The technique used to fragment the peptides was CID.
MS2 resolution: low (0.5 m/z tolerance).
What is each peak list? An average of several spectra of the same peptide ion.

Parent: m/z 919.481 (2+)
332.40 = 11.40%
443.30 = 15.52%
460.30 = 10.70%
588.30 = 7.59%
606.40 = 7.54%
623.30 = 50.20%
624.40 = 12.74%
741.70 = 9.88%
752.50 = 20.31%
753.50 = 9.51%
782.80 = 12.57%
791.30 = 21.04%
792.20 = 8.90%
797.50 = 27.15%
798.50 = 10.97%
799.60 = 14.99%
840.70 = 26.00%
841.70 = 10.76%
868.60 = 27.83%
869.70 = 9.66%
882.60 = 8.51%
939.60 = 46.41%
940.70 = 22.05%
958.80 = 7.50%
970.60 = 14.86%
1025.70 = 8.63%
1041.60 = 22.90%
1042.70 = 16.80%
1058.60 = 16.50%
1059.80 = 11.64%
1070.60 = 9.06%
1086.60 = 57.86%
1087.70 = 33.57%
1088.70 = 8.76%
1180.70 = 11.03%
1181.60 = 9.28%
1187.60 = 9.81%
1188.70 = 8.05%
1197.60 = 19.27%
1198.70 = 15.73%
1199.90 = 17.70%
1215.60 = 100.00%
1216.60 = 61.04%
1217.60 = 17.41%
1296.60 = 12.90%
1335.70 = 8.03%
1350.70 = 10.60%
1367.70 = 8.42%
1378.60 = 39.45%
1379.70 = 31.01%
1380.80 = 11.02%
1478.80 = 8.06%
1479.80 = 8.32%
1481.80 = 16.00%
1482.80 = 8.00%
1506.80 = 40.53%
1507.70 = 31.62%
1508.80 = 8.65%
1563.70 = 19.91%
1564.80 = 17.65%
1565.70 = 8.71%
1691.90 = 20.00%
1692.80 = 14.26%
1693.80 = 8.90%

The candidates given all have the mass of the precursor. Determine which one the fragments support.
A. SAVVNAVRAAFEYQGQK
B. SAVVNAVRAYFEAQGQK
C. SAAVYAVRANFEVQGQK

Final answer: A, SAVVNAVRAAFEYQGQK. Totals of matched b and y ions: 23 for A, 19 for B and 9 for C.

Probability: 0.99
Matched peaks:
ion	m/z
y4	460.30
y5	623.30
y6	752.50
y8	970.60
y9	1041.60
y10	1197.60
y11	1296.60
y12	1367.70
y13	1481.80
y13^2	741.70
y15^2	840.70
b8	797.50
b9	868.60
b10	939.60
b11	1086.60
b12	1215.60
b13	1378.60
b14	1506.80
b16	1691.90
y5-NH3	606.40
a11	1058.60
a14	1478.80
a5 or y4-NH3	443.30
y12-NH3 or a13	1350.70
y6 isotope	753.50
b8 isotope	798.50
b9 isotope	869.70
b10 isotope	940.70
y9 isotope	1042.70
b11 isotope	1087.70
y10 isotope	1198.70
b12 isotope	1216.60
b13 isotope	1379.70
y13 isotope	1482.80
b14 isotope	1507.70
b16 isotope	1692.80